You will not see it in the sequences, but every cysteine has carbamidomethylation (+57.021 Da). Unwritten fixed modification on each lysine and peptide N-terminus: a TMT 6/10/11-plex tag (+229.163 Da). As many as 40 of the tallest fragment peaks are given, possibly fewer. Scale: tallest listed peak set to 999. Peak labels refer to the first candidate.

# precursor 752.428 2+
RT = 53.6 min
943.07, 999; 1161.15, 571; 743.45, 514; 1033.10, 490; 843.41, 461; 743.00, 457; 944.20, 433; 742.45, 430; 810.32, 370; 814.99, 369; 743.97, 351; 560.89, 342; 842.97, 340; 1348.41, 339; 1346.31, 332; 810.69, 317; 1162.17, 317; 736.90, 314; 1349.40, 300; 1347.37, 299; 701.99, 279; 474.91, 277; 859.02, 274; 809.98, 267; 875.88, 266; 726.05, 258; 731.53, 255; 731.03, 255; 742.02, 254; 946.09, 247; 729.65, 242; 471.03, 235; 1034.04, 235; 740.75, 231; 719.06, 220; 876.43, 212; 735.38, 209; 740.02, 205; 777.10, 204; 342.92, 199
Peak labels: {"560.89": "y5", "859.02": "y8", "946.09": "y9", "1033.10": "y10", "1161.15": "y11", "342.92": "b1", "471.03": "b2", "701.99": "b5", "814.99": "b6", "943.07": "b7", "743.45": "prec-H2O^2+", "944.20": "b7 M+1", "1034.04": "y10 M+1", "1162.17": "y11 M+1"}
Candidate: LQSSGIQPAAFR [secure, 98%]
PTMs: only the fixed ones; Explained intensity: 42%; Bond coverage: 7 of 11; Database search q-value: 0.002; Source protein: Opticin (OPTC, Q9UBM4); Location: 233-244; Organism: Homo sapiens; Stretches of unproven order: P8-R12

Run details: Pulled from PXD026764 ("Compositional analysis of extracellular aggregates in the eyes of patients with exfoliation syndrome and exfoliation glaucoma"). The biological material was derived from Homo sapiens. Conditions of this sample: material: lens capsule; fraction: 29% acetonitrile elution step. Digestion was done with trypsin. MS2 spectra: CID, acquired on Orbitrap Fusion. Expect fragment mass errors of up to 0.5 m/z.